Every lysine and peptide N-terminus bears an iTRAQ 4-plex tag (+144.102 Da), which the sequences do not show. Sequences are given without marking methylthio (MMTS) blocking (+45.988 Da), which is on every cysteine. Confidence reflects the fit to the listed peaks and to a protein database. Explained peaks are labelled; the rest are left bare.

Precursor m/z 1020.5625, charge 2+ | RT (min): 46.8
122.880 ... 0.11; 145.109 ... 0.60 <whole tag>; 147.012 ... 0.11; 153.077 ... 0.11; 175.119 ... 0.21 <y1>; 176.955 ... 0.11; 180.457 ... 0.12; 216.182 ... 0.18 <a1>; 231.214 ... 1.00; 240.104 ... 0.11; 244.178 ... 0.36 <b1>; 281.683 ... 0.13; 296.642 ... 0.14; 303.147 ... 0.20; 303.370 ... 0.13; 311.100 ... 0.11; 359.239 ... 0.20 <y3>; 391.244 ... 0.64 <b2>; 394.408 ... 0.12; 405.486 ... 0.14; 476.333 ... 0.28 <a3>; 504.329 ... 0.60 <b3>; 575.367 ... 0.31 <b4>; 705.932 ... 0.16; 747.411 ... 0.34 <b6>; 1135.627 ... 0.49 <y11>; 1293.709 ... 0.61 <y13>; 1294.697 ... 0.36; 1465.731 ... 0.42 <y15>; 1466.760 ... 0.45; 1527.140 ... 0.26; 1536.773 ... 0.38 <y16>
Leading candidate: VFLAGDSAGANIAHNVALR
P(correct): 90%
Other contenders: none close
Modifications: only the fixed ones
Theoretical neutral mass: 2039.1034 Da
Share of listed intensity explained: 59%
Measured neutral mass: 2039.110 Da

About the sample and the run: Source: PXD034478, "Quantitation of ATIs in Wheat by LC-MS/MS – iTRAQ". The study's record names Triticum aestivum and Triticum turgidum subsp. durum. Sample conditions: material: wholemeal flour (grain); extract: total extractable protein (50% 1-propanol, Tris-HCl, DTT), tryptic peptides; itraq mix: control cultivar (114, 116) and ATI-silenced line (115, 117). The protease used was trypsin. Instrument of acquisition: Q Exactive HF.